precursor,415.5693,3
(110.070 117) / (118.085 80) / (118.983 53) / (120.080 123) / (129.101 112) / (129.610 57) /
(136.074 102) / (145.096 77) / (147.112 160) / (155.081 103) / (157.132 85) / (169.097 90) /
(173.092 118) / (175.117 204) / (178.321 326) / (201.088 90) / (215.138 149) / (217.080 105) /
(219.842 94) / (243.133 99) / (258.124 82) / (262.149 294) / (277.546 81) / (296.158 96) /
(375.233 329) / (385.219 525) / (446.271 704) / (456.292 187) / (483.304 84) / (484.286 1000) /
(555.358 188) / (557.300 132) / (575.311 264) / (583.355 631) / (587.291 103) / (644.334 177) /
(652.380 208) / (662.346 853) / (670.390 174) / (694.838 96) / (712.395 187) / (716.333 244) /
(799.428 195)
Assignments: 120.080: b(2)-NH3++, 173.092: int EA-CO, 175.117: y(1)+, 201.088: int EA, 217.080: int SE, 262.149: y(2)+, 375.233: y(3)+, 385.219: b(3)+, 446.271: y(4)+, 456.292: a(4)+, 484.286: b(4)+, 555.358: a(5)+, 557.300: y(5)-H2O+, 575.311: y(5)+, 583.355: b(5)+, 644.334: y(6)-H2O+, 652.380: b(6)-H2O+, 662.346: y(6)+, 670.390: b(6)+, 799.428: b(7)+
Best hit: RVEVVSEALSR
P(correct): 99%
PTMs: none | Precursor error: -1.9 ppm | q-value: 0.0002 | Precursor neutral mass: 1243.686 Da | Stretches of unproven order: R1-E3

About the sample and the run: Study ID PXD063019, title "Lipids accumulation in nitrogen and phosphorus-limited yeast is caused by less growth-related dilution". Species listed for the study: Yarrowia lipolytica and Rhodotorula toruloides. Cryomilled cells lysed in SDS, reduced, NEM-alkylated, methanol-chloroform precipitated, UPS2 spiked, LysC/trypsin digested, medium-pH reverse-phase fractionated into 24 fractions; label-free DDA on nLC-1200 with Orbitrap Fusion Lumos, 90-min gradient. Sample details: strain: IFO0880; material: cells; method: label-free data-dependent acquisition, Orbitrap Fusion Lumos. Proteolytic enzyme: trypsin. MS2 fragmentation method: HCD.